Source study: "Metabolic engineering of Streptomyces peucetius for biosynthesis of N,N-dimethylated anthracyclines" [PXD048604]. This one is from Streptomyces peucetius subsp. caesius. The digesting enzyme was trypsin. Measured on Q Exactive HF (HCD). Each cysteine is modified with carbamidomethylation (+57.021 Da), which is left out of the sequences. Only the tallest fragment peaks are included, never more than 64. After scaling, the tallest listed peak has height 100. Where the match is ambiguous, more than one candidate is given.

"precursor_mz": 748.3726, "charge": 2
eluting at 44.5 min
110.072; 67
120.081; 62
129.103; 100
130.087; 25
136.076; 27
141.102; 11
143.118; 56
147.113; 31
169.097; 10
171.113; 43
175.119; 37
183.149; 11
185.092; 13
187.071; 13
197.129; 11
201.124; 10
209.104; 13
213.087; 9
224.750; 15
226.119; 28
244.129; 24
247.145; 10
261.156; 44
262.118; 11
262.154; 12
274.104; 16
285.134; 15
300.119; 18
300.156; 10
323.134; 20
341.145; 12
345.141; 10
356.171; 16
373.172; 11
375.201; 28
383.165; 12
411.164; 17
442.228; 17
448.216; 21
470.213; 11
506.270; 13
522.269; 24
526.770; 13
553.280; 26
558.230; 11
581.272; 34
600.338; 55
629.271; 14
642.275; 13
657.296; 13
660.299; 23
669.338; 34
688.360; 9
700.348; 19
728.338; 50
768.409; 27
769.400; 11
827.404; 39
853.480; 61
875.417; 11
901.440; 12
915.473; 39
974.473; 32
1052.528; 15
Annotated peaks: [(147.113, "y1"), (261.156, "y2"), (375.201, "y3"), (522.269, "y4"), (669.338, "y5"), (768.409, "y6"), (915.473, "y7"), (1052.528, "y8"), (526.770, "y8++"), (171.113, "b2"), (373.172, "b4"), (581.272, "b6"), (728.338, "b7"), (827.404, "b8"), (974.473, "b9"), (129.103, "y1-H2O"), (130.087, "y1-NH3"), (244.129, "y2-NH3"), (143.118, "a2"), (187.071, "DA internal"), (209.104, "AH internal"), (247.145, "FV internal"), (262.118, "FN internal"), (274.104, "ASD internal"), (285.134, "HF internal"), (345.141, "ASDA internal"), (356.171, "AHF internal"), (411.164, "SDAH internal"), (110.072, "immonium H"), (120.081, "immonium F")]
Top hit: VASDAHFVFFNNK - very strong
Error: +3.4 ppm
Backbone bonds with an ion: 10 of 12
Protein's organism: Streptomyces peucetius